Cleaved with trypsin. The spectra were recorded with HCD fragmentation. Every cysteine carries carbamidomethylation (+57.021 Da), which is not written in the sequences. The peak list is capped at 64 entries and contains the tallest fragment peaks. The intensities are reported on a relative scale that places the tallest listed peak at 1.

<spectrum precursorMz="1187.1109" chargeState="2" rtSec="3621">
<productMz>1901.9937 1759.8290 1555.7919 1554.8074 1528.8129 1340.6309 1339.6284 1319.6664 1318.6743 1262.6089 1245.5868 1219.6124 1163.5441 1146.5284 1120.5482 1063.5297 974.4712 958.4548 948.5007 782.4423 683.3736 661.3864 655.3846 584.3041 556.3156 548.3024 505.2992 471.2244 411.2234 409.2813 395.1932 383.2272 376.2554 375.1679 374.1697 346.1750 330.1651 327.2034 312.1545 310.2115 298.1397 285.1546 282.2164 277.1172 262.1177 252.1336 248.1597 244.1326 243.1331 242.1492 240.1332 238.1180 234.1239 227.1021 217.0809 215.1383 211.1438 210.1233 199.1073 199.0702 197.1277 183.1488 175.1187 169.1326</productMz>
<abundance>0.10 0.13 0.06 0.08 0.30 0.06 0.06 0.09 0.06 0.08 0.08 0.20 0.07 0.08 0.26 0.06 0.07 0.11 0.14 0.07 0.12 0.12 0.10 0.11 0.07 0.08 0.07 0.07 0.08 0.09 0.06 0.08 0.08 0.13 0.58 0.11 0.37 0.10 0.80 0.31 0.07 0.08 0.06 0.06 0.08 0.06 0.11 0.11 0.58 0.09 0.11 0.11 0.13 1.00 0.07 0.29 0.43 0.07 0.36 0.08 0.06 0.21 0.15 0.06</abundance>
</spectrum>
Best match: none found
Measured neutral mass: 2372.207 Da